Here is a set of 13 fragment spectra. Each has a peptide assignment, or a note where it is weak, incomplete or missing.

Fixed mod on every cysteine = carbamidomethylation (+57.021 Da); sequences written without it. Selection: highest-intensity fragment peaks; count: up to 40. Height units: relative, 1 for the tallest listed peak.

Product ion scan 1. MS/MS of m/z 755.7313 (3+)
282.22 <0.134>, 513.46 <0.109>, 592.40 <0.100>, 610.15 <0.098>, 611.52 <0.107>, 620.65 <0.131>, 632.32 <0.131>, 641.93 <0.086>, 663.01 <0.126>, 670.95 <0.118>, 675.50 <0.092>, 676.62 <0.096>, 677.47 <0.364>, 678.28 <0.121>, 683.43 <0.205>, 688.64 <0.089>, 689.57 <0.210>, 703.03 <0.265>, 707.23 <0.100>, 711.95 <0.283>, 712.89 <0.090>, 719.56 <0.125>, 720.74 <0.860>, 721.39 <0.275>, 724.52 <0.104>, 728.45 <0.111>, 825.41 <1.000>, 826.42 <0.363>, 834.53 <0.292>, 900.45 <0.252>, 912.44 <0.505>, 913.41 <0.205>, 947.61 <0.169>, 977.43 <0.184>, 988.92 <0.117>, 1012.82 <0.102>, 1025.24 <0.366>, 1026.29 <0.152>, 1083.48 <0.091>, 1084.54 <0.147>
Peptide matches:
* K(+8)K(+8)PGDASSLPDAGLSPGSQVDSK(+8), probability 90%
Formula: C76[13C]18H157N21[15N]6O36; Order taken from the database: K1-L9, P10-A12, G17-K23
Assignments: 728.45 [y7] | 825.41 [y8 +P] | 912.44 [y9 +S] | 683.43 [y14^2] | 900.45 [b9] | 592.40 [b12^2 +PDA] | 620.65 [b13^2 +G] | 677.47 [b14^2 +L] | 720.74 [b15^2 +S] | 711.95 [b15-18^2] | 513.46 [y10^2 or b16^3] | 826.42 [y8+i] | 913.41 [y9+i]

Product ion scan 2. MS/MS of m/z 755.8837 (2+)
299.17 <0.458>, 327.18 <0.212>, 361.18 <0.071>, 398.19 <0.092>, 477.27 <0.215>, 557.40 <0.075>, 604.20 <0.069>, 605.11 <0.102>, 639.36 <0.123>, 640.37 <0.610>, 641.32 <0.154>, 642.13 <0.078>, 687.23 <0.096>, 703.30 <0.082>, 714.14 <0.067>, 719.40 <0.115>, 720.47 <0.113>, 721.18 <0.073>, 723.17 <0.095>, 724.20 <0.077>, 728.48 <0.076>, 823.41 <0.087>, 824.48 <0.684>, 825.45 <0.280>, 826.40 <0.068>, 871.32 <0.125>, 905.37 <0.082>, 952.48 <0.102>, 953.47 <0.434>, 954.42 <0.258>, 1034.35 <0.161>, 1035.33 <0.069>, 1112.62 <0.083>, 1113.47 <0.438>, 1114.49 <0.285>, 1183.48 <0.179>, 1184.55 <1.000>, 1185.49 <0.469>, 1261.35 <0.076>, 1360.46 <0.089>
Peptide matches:
* YYACEALYNIVK(+4), probability 99%
Formula: C70H99[2H]4N15O20S; Order taken from the database: A6-L7, N9-I10
Assignments: 477.27 [y4] | 640.37 [y5 +Y] | 824.48 [y7 +AL] | 953.47 [y8 +E] | 1113.47 [y9 +C] | 557.40 [y9^2] | 1184.55 [y10 +A] | 327.18 [b2 +YY] | 398.19 [b3 +A] | 687.23 [b5 +CE] | 871.32 [b7 +AL] | 1034.35 [b8 +Y] | 1261.35 [b10 +NI] | 1360.46 [b11 +V] | 299.17 [a2] | 641.32 [y5+i] | 825.45 [y7+i] | 954.42 [y8+i] | 1035.33 [b8+i] | 1114.49 [y9+i] | 1185.49 [y10+i]

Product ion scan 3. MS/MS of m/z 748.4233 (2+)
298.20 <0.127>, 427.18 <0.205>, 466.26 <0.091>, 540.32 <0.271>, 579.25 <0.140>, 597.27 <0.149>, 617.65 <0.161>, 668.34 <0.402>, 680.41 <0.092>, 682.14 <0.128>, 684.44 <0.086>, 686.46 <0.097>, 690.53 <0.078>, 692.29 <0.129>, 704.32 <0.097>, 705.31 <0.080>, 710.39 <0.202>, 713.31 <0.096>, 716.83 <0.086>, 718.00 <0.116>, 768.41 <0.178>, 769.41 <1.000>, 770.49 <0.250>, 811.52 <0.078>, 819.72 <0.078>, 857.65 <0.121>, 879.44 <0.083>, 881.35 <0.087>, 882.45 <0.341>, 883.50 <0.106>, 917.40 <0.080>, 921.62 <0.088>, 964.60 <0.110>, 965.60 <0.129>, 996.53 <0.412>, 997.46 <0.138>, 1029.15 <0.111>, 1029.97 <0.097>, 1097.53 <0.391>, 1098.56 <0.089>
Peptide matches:
* VGELTNLTQIELR(+10), probability 99%
Formula: C58[13C]6H112N14[15N]4O22; Order taken from the database: V1-L4, L12-R13
Assignments: 298.20 [y2 +LR(+10)] | 427.18 [y3 +E] | 540.32 [y4 +I] | 668.34 [y5 +Q] | 769.41 [y6 +T] | 882.45 [y7 +L] | 996.53 [y8 +N] | 1097.53 [y9 +T] | 597.27 [b6-17] | 710.39 [b7-17] | 811.52 [b8-17] | 770.49 [y6+i] | 883.50 [y7+i] | 997.46 [y8+i] | 1098.56 [y9+i]

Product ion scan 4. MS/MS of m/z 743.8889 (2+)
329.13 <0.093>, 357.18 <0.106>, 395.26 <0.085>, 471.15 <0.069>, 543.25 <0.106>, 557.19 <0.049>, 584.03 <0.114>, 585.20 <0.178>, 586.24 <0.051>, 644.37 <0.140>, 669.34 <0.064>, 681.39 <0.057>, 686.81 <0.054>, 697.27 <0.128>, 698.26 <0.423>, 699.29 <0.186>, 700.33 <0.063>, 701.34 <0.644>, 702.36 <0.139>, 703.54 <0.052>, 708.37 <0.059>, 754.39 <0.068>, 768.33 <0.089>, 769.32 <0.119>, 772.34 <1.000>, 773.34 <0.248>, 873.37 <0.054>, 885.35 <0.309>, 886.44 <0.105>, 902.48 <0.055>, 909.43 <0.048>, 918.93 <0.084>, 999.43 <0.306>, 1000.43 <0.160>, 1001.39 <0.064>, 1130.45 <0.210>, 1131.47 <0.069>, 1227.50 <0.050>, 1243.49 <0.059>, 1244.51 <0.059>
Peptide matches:
* QDLMNIAGTTLSSK(+8), probability 99%
Formula: C55[13C]6H107N15[15N]2O23S; Order taken from the database: Q1-D2, T10-K14
Assignments: 543.25 [y5] | 644.37 [y6 +T] | 701.34 [y7 +G] | 772.34 [y8 +A] | 885.35 [y9 +I] | 999.43 [y10 +N] | 1130.45 [y11 +M] | 1243.49 [y12 +L] | 357.18 [b3 +QDL] | 754.39 [y8-18] | 471.15 [b4-17] | 584.03 [b5-18] | 585.20 [b5-17] | 697.27 [b6-18] | 698.26 [b6-17] | 768.33 [b7-18] | 769.32 [b7-17] | 1227.50 [b12-18] | 329.13 [y3 or a3] | 586.24 [b5-17+i] | 699.29 [b6-17+i] | 702.36 [y7+i] | 773.34 [y8+i] | 886.44 [y9+i] | 1000.43 [y10+i] | 1131.47 [y11+i]

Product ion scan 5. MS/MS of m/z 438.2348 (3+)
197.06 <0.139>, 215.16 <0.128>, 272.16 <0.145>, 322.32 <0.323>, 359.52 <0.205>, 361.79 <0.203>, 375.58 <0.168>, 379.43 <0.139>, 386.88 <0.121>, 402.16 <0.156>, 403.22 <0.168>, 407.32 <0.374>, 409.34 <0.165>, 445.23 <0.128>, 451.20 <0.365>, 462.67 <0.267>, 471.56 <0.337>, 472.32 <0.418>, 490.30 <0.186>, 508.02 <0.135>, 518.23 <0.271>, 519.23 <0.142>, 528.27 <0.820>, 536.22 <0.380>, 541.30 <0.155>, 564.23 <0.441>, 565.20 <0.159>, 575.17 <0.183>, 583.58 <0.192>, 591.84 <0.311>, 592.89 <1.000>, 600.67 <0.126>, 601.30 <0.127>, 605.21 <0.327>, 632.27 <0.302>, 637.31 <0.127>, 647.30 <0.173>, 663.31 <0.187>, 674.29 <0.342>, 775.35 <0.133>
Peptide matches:
* GAELEYESLK(+8)R(+10), probability 99%
Formula: C44[13C]12H91N9[15N]6O20; Order taken from the database: G1-A2, E7-R11
Assignments: 407.32 [y6^2] | 272.16 [y6^3] | 471.56 [y7^2 +E] | 528.27 [y8^2 +L] | 592.89 [y9^2 +E] | 663.31 [b6]

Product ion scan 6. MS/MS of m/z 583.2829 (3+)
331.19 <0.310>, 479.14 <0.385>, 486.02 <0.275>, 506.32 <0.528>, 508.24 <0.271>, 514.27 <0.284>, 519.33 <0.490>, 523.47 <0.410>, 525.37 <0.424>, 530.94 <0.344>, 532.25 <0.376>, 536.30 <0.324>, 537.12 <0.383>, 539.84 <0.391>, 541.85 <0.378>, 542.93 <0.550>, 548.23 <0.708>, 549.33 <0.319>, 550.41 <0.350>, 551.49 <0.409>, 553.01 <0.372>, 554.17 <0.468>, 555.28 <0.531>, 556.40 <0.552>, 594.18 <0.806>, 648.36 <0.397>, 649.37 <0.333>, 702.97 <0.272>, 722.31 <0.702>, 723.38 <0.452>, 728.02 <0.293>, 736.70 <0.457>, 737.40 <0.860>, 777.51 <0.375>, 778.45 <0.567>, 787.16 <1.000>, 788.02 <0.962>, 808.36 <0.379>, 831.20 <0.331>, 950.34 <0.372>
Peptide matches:
* SSTSR(+6)PDAYEHTQMK(+4), probability 99%
Formula: C65[13C]6H108[2H]4N22O27S; Order taken from the database: S2-R5, P6-D7, H11-K15
Assignments: 648.36 [y5] | 777.51 [y6 +E] | 506.32 [y8^2 +AY] | 831.20 [y14^2] | 525.37 [b5] | 808.36 [b8 +PDA] | 728.02 [y12-18^2] | 508.24 [b5-17]

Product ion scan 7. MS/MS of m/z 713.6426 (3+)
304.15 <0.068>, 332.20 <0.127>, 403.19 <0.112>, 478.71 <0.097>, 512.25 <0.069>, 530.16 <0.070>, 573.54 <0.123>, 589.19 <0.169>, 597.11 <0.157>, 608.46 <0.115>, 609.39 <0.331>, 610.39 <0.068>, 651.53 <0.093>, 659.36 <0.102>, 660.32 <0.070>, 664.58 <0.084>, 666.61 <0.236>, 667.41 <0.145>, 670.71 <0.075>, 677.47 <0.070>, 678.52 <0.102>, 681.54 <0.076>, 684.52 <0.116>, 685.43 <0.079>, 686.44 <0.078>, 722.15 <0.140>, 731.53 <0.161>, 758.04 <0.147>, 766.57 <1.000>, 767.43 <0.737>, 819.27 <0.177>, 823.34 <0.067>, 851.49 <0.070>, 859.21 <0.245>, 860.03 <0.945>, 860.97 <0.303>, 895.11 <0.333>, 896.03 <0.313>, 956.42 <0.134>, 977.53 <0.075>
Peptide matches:
* EGYAWAEDK(+4)EHCEEYGR(+6), probability 99%
Formula: C85[13C]6H121[2H]4N25O33S; Order taken from the database: G2-Y3, E7-D8, K9-E10, E14-R17
Assignments: 530.16 [y4] | 659.36 [y5 +E] | 819.27 [y6 +C] | 956.42 [y7 +H] | 478.71 [y7^2] | 609.39 [y9^2 +K(+4)E] | 731.53 [y11^2 +ED] | 766.57 [y12^2 +A] | 860.03 [y13^2 +W] | 895.11 [y14^2 +A] | 670.71 [y16^3 +GY] | 678.52 [b6] | 512.25 [y4-18] | 758.04 [y12-18^2] | 332.20 [b3-18] | 403.19 [b4-18] | 589.19 [b5-18]

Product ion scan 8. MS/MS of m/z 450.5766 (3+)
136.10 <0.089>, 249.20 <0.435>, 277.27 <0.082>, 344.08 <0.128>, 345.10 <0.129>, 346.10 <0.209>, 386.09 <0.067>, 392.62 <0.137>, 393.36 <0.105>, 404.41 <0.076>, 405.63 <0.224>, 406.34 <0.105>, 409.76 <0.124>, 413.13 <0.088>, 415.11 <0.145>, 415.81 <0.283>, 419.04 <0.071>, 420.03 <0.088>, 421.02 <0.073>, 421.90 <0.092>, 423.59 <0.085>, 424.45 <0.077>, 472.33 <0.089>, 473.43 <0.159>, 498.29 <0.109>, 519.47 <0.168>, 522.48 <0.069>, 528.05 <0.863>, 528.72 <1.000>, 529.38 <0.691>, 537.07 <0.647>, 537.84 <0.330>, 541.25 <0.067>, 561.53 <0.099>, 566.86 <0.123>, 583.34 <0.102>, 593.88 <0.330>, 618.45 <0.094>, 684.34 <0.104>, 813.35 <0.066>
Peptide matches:
* YIQK(+4)ETECLR(+6), probability 99%
Formula: C51[13C]6H90[2H]4N16O19S; Order taken from the database: E7-C8, L9-R10
Assignments: 583.34 [y4] | 684.34 [y5 +T] | 813.35 [y6 +E] | 473.43 [y7^2 +K(+4)] | 593.88 [y9^2 +IQ] | 277.27 [b2 +YI] | 528.72 [b8^2] | 249.20 [a2] | 537.07 [y8^2 or b4] | 136.10 [imm. Y]

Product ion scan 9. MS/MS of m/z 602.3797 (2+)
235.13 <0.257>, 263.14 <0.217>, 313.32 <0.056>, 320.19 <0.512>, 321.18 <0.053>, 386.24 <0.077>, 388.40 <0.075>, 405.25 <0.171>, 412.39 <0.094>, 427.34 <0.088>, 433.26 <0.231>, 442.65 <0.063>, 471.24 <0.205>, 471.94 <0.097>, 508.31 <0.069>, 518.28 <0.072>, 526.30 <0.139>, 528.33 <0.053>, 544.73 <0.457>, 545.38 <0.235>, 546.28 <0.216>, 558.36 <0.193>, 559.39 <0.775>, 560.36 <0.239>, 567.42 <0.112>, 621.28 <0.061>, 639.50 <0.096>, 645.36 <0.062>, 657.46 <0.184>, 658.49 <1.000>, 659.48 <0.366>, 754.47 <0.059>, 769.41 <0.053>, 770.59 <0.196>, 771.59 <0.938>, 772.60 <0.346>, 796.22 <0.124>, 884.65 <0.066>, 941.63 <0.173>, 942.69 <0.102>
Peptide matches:
* DFGLLVFVR(+6)K(+4), probability 99%
Formula: C52[13C]6H88[2H]4N14O13; Order taken from the database: R9-K10
Assignments: 313.32 [y2 +R(+6)K(+4)] | 412.39 [y3 +V] | 559.39 [y4 +F] | 658.49 [y5 +V] | 771.59 [y6 +L] | 386.24 [y6^2] | 884.65 [y7 +L] | 941.63 [y8 +G] | 544.73 [y9^2 +F] | 263.14 [b2 +DF] | 320.19 [b3 +G] | 433.26 [b4 +L] | 645.36 [b6 +LV] | 754.47 [y6-17] | 528.33 [b5-18] | 235.13 [a2] | 405.25 [a4] | 560.36 [y4+i] | 659.48 [y5+i] | 772.60 [y6+i] | 942.69 [y8+i]

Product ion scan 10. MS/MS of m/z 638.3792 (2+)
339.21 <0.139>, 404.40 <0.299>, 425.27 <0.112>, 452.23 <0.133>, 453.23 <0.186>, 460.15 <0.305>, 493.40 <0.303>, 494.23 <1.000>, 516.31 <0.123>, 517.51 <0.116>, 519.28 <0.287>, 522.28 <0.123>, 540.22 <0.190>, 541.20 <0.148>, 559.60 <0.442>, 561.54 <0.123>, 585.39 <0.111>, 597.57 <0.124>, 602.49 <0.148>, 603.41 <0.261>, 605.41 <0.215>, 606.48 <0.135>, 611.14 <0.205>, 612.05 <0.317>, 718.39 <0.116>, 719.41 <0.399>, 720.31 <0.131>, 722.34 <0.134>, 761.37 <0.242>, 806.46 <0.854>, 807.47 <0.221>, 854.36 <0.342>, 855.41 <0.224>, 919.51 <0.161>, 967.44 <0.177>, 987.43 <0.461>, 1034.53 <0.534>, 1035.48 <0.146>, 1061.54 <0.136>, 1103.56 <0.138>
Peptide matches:
* QIDLSTVDLK(+8)K(+8), probability 99%
Formula: C43[13C]12H98N10[15N]4O19; Order taken from the database: Q1-I2, T6-V7, L9-K11
Assignments: 404.40 [y3 +LK(+8)K(+8)] | 519.28 [y4 +D] | 719.41 [y6 +TV] | 806.46 [y7 +S] | 919.51 [y8 +L] | 460.15 [y8^2] | 1034.53 [y9 +D] | 339.21 [b3-18] | 452.23 [b4-18] | 453.23 [b4-17] | 540.22 [b5-17] | 854.36 [b8-18] | 967.44 [b9-18] | 1103.56 [b10-18] | 720.31 [y6+i] | 807.47 [y7+i] | 855.41 [b8-18+i] | 1035.48 [y9+i]

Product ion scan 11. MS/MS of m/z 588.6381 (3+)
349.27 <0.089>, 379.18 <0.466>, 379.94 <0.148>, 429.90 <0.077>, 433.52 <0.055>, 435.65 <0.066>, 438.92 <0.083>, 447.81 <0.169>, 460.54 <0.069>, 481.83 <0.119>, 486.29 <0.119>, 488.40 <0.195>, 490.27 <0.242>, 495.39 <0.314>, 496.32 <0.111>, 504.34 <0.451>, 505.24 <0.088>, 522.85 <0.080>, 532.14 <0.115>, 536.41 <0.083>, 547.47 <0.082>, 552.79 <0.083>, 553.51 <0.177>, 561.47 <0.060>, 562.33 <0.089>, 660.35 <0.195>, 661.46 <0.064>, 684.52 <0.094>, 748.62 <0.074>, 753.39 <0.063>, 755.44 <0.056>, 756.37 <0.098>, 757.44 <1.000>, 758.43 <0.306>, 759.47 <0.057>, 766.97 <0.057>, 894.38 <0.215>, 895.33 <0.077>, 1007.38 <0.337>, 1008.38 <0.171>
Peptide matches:
* LSHEGPGSELPAGALYR(+10), probability 90%
Formula: C71[13C]6H120N18[15N]4O25; Order taken from the database: L1-E9, A12-G13, A14-R17
Assignments: 532.14 [y4] | 660.35 [y6 +AG] | 757.44 [y7 +P] | 379.18 [y7^2] | 435.65 [y8^2 +L] | 894.38 [b9] | 447.81 [b9^2] | 1007.38 [b10 +L] | 504.34 [b10^2] | 552.79 [b11^2 +P] | 438.92 [b9-18^2] | 495.39 [b10-18^2] | 661.46 [y6+i] | 758.43 [y7+i] | 895.33 [b9+i] | 1008.38 [b10+i]

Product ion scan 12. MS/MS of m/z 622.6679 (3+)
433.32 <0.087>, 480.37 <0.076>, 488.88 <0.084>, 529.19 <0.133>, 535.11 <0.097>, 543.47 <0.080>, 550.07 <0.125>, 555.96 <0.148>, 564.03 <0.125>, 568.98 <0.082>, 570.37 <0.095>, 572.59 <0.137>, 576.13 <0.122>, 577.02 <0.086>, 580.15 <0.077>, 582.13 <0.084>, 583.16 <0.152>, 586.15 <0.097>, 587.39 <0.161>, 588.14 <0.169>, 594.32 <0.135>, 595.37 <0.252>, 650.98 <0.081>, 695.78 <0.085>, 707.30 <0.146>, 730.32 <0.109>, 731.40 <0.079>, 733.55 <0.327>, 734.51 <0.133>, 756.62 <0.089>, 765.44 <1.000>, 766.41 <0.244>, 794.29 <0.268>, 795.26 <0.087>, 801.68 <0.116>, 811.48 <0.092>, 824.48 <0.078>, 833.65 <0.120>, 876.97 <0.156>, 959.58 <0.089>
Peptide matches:
* ISK(+8)PIK(+8)FELSGCTSM(ox)K(+8), probability 80%
Assignments: 707.30 [y6] | 794.29 [y7 +S] | 765.44 [y13^2] | 833.65 [y14^2 +K(+8)] | 876.97 [y15^2 +S] | 959.58 [b8] | 480.37 [b8^2] | 580.15 [b10^2 +LS] | 824.48 [y14-18^2] | 795.26 [y7+i]

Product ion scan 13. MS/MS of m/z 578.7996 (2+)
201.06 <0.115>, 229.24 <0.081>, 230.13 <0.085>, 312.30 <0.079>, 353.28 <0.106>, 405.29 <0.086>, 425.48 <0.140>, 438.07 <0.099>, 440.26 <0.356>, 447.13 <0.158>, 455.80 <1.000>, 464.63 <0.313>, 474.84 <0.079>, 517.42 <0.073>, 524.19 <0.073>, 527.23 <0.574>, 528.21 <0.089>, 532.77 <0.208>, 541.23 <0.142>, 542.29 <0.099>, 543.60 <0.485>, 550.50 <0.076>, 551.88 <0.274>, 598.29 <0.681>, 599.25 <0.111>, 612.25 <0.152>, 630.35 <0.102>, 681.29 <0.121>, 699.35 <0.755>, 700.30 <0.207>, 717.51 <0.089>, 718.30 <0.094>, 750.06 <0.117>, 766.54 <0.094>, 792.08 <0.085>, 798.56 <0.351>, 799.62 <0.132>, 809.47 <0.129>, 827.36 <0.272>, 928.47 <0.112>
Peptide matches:
* DLTQTASSTAR(+6), probability 99%
Formula: C39[13C]6H79N15O20; Order taken from the database: D1-L2, T9-R11
Assignments: 353.28 [y3 +TAR(+6)] | 440.26 [y4 +S] | 527.23 [y5 +S] | 598.29 [y6 +A] | 699.35 [y7 +T] | 827.36 [y8 +Q] | 928.47 [y9 +T] | 464.63 [y9^2] | 229.24 [b2 +DL] | 630.35 [b6] | 312.30 [b3-18] | 541.23 [b5-18] | 612.25 [b6-18] | 201.06 [a2] | 528.21 [y5+i] | 599.25 [y6+i]

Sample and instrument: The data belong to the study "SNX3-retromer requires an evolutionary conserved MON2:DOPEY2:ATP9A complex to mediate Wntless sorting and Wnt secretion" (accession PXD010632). In terms of species, the sample is from Homo sapiens. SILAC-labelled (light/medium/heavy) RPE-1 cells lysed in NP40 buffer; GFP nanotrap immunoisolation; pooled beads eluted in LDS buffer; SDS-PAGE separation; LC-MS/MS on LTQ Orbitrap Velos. Sample details: strain: RPE-1; material: cell lysate; extract: GFP nanotrap immunoprecipitation; silac channels: GFP (light), GFP-SNX3 (medium), GFP-SNX12 (heavy). The peptides come from proteins digested with trypsin. Spectra from LTQ Orbitrap Velos, fragmentation method CID. Fragment masses are of low resolution, good to about 0.5 m/z.